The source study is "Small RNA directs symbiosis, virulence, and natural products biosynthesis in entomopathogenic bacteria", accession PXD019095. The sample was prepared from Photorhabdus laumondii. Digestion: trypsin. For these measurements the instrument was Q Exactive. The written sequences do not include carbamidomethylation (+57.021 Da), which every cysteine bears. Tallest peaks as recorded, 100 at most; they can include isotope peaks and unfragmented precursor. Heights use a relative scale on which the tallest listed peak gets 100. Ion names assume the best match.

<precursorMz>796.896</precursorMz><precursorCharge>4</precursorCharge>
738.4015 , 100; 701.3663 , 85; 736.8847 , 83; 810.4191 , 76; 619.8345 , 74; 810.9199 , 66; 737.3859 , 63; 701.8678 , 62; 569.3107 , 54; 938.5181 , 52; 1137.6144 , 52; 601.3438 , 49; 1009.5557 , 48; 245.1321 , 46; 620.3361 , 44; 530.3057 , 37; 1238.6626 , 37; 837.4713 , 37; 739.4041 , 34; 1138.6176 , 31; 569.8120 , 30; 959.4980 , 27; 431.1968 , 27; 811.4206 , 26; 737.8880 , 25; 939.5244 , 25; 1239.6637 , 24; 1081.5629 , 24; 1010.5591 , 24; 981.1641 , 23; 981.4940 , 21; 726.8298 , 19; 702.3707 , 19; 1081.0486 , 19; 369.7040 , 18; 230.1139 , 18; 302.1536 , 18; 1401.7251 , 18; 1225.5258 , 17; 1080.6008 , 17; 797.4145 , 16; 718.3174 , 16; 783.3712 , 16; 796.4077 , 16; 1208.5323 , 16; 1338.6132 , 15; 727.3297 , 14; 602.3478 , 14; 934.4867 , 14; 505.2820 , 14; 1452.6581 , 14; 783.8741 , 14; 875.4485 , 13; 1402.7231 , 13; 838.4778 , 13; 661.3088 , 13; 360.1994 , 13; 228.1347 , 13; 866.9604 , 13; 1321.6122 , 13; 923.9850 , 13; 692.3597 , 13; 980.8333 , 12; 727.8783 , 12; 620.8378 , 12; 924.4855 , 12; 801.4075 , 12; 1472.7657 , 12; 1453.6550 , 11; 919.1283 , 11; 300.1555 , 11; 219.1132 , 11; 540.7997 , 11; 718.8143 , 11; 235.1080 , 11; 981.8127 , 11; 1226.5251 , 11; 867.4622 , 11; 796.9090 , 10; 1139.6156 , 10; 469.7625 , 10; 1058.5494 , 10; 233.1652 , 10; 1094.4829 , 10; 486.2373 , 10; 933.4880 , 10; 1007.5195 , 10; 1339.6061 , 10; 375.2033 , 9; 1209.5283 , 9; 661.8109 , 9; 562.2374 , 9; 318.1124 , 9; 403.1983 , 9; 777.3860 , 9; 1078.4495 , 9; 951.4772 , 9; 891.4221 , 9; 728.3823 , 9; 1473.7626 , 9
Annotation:
- 360.1994: y4
- 530.3057: y6 +GL
- 601.3438: y7 +A
- 738.4015: y8 +H
- 369.7040: y8^2+
- 837.4713: y9 +V
- 938.5181: y10 +T
- 469.7625: y10^2+
- 1009.5557: y11 +A
- 505.2820: y11^2+
- 1080.6008: y12 +A
- 540.7997: y12^2+
- 1137.6144: y13 +G
- 569.3107: y13^2+
- 1238.6626: y14 +T
- 619.8345: y14^2+
- 1401.7251: y15 +Y
- 701.3663: y15^2+
- 1472.7657: y16 +A
- 736.8847: y16^2+
- 810.4191: y17^2+ +F
- 866.9604: y18^2+ +L
- 923.9850: y19^2+ +N
- 245.1321: b2 +ML
- 302.1536: b3 +G
- 431.1968: b4 +E
- 562.2374: b5 +M
- 1078.4495: b10
- 1225.5258: b11 +F
- 1338.6132: b12 +L
- 1452.6581: b13 +N
- 726.8298: b13^2+
- 783.3712: b14^2+ +L
- 692.3597: y15-H2O^2+
- 727.8783: y16-H2O^2+
- 801.4075: y17-H2O^2+
- 718.3174: b13-NH3^2+
- 403.1983: a4
- 219.1132: int(FA)
- 228.1347: int(LN)
- 230.1139: int(TGA)
- 235.1080: int(AY)
- 300.1555: int(LGE)
- 318.1124: int(GEM)
- 375.2033: int(FLN)
- 569.8120: y13^2+ 13C
- 602.3478: y7 13C
- 620.3361: y14^2+ 13C
- 620.8378: y14^2+ 13C2
- 701.8678: y15^2+ 13C
- 702.3707: y15^2+ 13C2
- 718.8143: b13-NH3^2+ 13C
- 727.3297: b13^2+ 13C
- 728.3823: y16-H2O^2+ 13C
- 737.3859: y16^2+ 13C
- 737.8880: y16^2+ 13C2
- 739.4041: y8 13C
- 783.8741: b14^2+ 13C
- 810.9199: y17^2+ 13C
- 811.4206: y17^2+ 13C2
- 838.4778: y9 13C
- 867.4622: y18^2+ 13C
- 924.4855: y19^2+ 13C
- 939.5244: y10 13C
- 1010.5591: y11 13C
- 1138.6176: y13 13C
- 1139.6156: y13 13C2
- 1226.5251: b11 13C
- 1239.6637: y14 13C
- 1339.6061: b12 13C
- 1402.7231: y15 13C
- 1453.6550: b13 13C
- 1473.7626: y16 13C
Suggested sequence: MLGEMSEGKDFLNLFAYTGAATVHAGLGGAR
How sure: firm
Theoretical neutral mass: 3183.5481 Da | Share of listed intensity explained: 84% | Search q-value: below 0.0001 | Protein: Ribosomal RNA large subunit methyltransferase K/L (rlmL, Q7N612) | Precursor neutral mass: 3183.555 Da | Order not shown by the fragments: M1-L2, S6-D10, G26-L27, G28-R31